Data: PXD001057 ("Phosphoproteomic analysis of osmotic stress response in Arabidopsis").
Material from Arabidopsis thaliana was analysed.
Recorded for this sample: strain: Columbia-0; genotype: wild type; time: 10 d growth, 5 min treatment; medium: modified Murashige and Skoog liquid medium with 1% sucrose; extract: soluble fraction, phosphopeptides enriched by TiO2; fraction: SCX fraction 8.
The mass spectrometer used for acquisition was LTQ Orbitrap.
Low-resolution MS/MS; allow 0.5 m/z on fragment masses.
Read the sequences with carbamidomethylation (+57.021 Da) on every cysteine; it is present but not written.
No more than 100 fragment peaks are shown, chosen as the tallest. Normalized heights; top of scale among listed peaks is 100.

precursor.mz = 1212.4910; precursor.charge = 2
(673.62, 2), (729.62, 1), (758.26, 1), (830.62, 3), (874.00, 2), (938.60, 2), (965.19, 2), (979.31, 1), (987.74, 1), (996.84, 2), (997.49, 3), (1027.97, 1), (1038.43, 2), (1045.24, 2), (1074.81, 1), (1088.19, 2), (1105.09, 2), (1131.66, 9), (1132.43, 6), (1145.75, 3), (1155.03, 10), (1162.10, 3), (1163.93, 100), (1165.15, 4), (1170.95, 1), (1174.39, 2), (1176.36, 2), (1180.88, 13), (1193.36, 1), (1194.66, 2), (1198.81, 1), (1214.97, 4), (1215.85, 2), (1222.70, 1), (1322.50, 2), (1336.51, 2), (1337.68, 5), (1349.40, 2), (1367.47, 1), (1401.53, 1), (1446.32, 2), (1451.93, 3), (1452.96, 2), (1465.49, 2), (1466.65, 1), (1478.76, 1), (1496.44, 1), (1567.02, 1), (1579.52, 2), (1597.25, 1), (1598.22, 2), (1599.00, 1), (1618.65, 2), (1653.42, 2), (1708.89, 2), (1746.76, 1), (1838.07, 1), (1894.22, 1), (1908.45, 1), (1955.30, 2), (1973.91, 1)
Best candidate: no confident match
Neutral mass: 2422.967 Da